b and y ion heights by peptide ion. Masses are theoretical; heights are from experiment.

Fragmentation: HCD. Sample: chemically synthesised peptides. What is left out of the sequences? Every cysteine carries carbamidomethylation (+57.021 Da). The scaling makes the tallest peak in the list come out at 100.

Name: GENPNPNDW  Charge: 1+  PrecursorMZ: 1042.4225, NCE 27
<pre>
m/z:187.071; rel:2; ion:b(2),
m/z:301.114; rel:9; ion:b(3),
m/z:320.124; rel:2; ion:y(2),
m/z:398.167; rel:4; ion:b(4),
m/z:434.167; rel:3; ion:y(3),
m/z:512.210; rel:8; ion:b(5),
m/z:531.220; rel:100; ion:y(4),
m/z:609.263; rel:3; ion:b(6),
m/z:645.263; rel:5; ion:y(5),
m/z:723.306; rel:3; ion:b(7),
m/z:742.315; rel:46; ion:y(6),
m/z:838.333; rel:5; ion:b(8),
m/z:856.358; rel:8; ion:y(7)
</pre>

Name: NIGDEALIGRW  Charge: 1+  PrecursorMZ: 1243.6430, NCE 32
<pre>
m/z:418.220; rel:11; ion:y(3),
m/z:531.304; rel:6; ion:y(4),
m/z:600.262; rel:17; ion:b(6),
m/z:713.346; rel:15; ion:b(7),
m/z:715.425; rel:42; ion:y(6),
m/z:826.430; rel:9; ion:b(8),
m/z:844.468; rel:100; ion:y(7),
m/z:959.495; rel:6; ion:y(8),
m/z:1039.553; rel:14; ion:b(10)
</pre>

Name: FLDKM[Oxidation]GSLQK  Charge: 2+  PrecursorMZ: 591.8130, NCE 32
<pre>
m/z:147.113; rel:76; ion:y(1),
m/z:261.160; rel:56; ion:b(2),
m/z:275.171; rel:30; ion:y(2),
m/z:376.187; rel:30; ion:b(3),
m/z:388.255; rel:14; ion:y(3),
m/z:398.189; rel:6; ion:b(7)^2+,
m/z:404.223; rel:33; ion:y(7)^2+,
m/z:454.731; rel:2; ion:b(8)^2+,
m/z:461.737; rel:56; ion:y(8)^2+,
m/z:475.287; rel:14; ion:y(4),
m/z:504.282; rel:10; ion:b(4),
m/z:518.279; rel:53; ion:y(9)^2+,
m/z:532.309; rel:60; ion:y(5),
m/z:651.317; rel:8; ion:b(5),
m/z:679.344; rel:53; ion:y(6),
m/z:708.339; rel:5; ion:b(6),
m/z:795.371; rel:17; ion:b(7),
m/z:807.439; rel:38; ion:y(7),
m/z:908.455; rel:20; ion:b(8),
m/z:922.466; rel:100; ion:y(8),
m/z:1035.550; rel:10; ion:y(9),
m/z:1036.513; rel:13; ion:b(9)
</pre>

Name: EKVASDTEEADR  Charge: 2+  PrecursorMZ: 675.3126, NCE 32
<pre>
m/z:175.119; rel:18; ion:y(1),
m/z:258.145; rel:18; ion:b(2),
m/z:290.146; rel:3; ion:y(2),
m/z:357.213; rel:39; ion:b(3),
m/z:361.183; rel:6; ion:y(3),
m/z:428.250; rel:7; ion:b(4),
m/z:490.226; rel:7; ion:y(4),
m/z:610.791; rel:14; ion:y(11)^2+,
m/z:619.268; rel:6; ion:y(5),
m/z:720.316; rel:23; ion:y(6),
m/z:731.357; rel:5; ion:b(7),
m/z:835.343; rel:19; ion:y(7),
m/z:922.375; rel:56; ion:y(8),
m/z:993.412; rel:100; ion:y(9),
m/z:1092.480; rel:71; ion:y(10)
</pre>

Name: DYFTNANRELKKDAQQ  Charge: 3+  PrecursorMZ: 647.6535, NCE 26
<pre>
m/z:147.076; rel:25; ion:y(1),
m/z:275.135; rel:2; ion:y(2),
m/z:279.098; rel:34; ion:b(2),
m/z:346.172; rel:1; ion:y(3),
m/z:415.740; rel:4; ion:y(7)^2+,
m/z:426.166; rel:6; ion:b(3),
m/z:527.214; rel:3; ion:b(4),
m/z:589.294; rel:4; ion:y(5),
m/z:615.333; rel:4; ion:y(10)^2+,
m/z:650.852; rel:9; ion:y(11)^2+,
m/z:707.873; rel:21; ion:y(12)^2+,
m/z:717.389; rel:3; ion:y(6),
m/z:740.881; rel:3; ion:b(12)^2+,
m/z:758.397; rel:68; ion:y(13)^2+,
m/z:798.394; rel:1; ion:b(13)^2+,
m/z:830.473; rel:1; ion:y(7),
m/z:831.932; rel:100; ion:y(14)^2+,
m/z:833.913; rel:4; ion:b(14)^2+,
m/z:897.942; rel:28; ion:b(15)^2+,
m/z:1111.480; rel:2; ion:b(9)
</pre>

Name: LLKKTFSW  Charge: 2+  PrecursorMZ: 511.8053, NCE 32
<pre>
m/z:205.097; rel:36; ion:y(1),
m/z:227.175; rel:15; ion:b(2),
m/z:242.186; rel:6; ion:b(4)^2+,
m/z:292.129; rel:24; ion:y(2),
m/z:398.721; rel:16; ion:y(6)^2+,
m/z:409.760; rel:2; ion:b(7)^2+,
m/z:455.263; rel:33; ion:y(7)^2+,
m/z:483.365; rel:2; ion:b(4),
m/z:540.245; rel:2; ion:y(4),
m/z:584.413; rel:5; ion:b(5),
m/z:668.340; rel:32; ion:y(5),
m/z:731.481; rel:7; ion:b(6),
m/z:796.435; rel:100; ion:y(6),
m/z:818.513; rel:12; ion:b(7),
m/z:909.519; rel:25; ion:y(7)
</pre>

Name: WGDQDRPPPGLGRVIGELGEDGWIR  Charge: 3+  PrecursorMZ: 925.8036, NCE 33
<pre>
m/z:175.119; rel:57; ion:y(1),
m/z:531.304; rel:87; ion:y(4),
m/z:646.331; rel:9; ion:y(5),
m/z:672.351; rel:4; ion:y(12)^2+,
m/z:716.858; rel:17; ion:b(13)^2+,
m/z:758.322; rel:30; ion:b(6),
m/z:822.934; rel:9; ion:b(15)^2+,
m/z:832.395; rel:13; ion:y(7),
m/z:851.445; rel:9; ion:b(16)^2+,
m/z:912.492; rel:13; ion:y(17)^2+,
m/z:915.966; rel:17; ion:b(17)^2+,
m/z:945.479; rel:22; ion:y(8),
m/z:961.018; rel:17; ion:y(18)^2+,
m/z:972.508; rel:9; ion:b(18)^2+,
m/z:1001.019; rel:9; ion:b(19)^2+,
m/z:1009.545; rel:100; ion:y(19)^2+,
m/z:1065.540; rel:17; ion:b(20)^2+,
m/z:1123.053; rel:57; ion:b(21)^2+,
m/z:1131.543; rel:17; ion:y(10),
m/z:1151.564; rel:22; ion:b(22)^2+,
m/z:1244.627; rel:30; ion:y(11),
m/z:1301.146; rel:9; ion:b(24)^2+,
m/z:1343.695; rel:9; ion:y(12)
</pre>

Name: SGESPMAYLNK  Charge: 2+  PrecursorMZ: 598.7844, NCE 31
<pre>
m/z:145.061; rel:28; ion:b(2),
m/z:147.113; rel:16; ion:y(1),
m/z:261.156; rel:15; ion:y(2),
m/z:274.103; rel:44; ion:b(3),
m/z:361.135; rel:14; ion:b(4),
m/z:374.240; rel:17; ion:y(3),
m/z:418.720; rel:43; ion:y(7)^2+,
m/z:462.236; rel:12; ion:y(8)^2+,
m/z:537.303; rel:22; ion:y(4),
m/z:608.340; rel:21; ion:y(5),
m/z:739.381; rel:15; ion:y(6),
m/z:823.329; rel:2; ion:b(8),
m/z:836.433; rel:100; ion:y(7),
m/z:923.466; rel:42; ion:y(8),
m/z:1052.508; rel:4; ion:y(9),
m/z:1109.530; rel:3; ion:y(10)
</pre>

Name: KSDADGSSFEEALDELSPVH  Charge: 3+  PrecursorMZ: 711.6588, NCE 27
<pre>
m/z:156.077; rel:67; ion:y(1),
m/z:255.145; rel:8; ion:y(2),
m/z:352.198; rel:69; ion:y(3),
m/z:402.198; rel:3; ion:b(4),
m/z:439.230; rel:82; ion:y(4),
m/z:455.237; rel:5; ion:y(8)^2+,
m/z:512.715; rel:14; ion:b(10)^2+,
m/z:517.225; rel:7; ion:b(5),
m/z:552.314; rel:36; ion:y(5),
m/z:577.236; rel:43; ion:b(11)^2+,
m/z:612.754; rel:43; ion:b(12)^2+,
m/z:661.279; rel:9; ion:b(7),
m/z:669.296; rel:12; ion:b(13)^2+,
m/z:681.357; rel:28; ion:y(6),
m/z:726.810; rel:15; ion:b(14)^2+,
m/z:748.311; rel:14; ion:b(8),
m/z:791.331; rel:16; ion:b(15)^2+,
m/z:796.384; rel:100; ion:y(7),
m/z:895.379; rel:20; ion:b(9),
m/z:909.468; rel:38; ion:y(8),
m/z:980.505; rel:14; ion:y(9),
m/z:989.450; rel:4; ion:b(19)^2+,
m/z:1024.422; rel:24; ion:b(10),
m/z:1109.547; rel:7; ion:y(10),
m/z:1153.464; rel:19; ion:b(11),
m/z:1224.501; rel:32; ion:b(12),
m/z:1337.586; rel:5; ion:b(13)
</pre>